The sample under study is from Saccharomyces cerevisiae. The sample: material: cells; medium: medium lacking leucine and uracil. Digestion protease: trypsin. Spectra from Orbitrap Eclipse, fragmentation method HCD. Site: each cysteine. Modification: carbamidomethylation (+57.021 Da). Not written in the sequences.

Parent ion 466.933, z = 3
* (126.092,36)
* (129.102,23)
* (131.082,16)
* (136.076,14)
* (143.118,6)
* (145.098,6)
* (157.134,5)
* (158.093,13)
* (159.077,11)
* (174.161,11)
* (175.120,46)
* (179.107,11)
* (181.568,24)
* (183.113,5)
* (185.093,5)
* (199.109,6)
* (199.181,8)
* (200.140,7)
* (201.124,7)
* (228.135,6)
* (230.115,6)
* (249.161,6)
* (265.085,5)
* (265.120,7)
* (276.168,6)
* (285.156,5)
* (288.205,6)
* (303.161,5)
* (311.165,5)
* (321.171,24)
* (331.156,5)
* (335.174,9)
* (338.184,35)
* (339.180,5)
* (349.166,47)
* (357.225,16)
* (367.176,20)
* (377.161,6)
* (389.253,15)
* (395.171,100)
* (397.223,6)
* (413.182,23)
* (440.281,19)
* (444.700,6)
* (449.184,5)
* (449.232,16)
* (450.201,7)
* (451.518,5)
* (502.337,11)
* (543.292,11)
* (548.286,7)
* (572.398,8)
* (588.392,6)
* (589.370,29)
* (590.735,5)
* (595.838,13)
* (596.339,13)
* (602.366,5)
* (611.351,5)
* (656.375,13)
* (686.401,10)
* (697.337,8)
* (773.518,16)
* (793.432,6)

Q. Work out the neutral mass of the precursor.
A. 1397.777 Da [(m/z − 1.00728) × 3].

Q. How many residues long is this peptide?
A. The peptide has 11 residues.

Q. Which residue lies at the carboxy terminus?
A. Residue: arginine (R).

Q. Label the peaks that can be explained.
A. y1+ (175.120); y2+ (276.168); y3+ (389.253); y4+ (502.337); y5+ (589.370); b5+ (697.337); b7++ (449.232); y1-NH3+ (158.093); K(ac)-NH3 immonium (126.092); K(ac) immonium (143.118)

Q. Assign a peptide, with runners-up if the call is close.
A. IK[+42.0106]HM[+15.9949]ELSLITR 0.90 or [+42.0106]-IKHM[+15.9949]ELSLITR 0.10
These differ only in where the modification sits.

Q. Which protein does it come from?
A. Carboxypeptidase Y-deficient protein 8 (PEP8, P40335), residues 287 to 297.

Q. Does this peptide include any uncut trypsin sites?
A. No missed cleavages.

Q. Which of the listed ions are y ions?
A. y1, y2, y3, y4 and y5.

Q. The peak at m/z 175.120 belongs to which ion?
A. The peak at m/z 175.120 comes from y1+, that is, the last residue (R), charge 1+.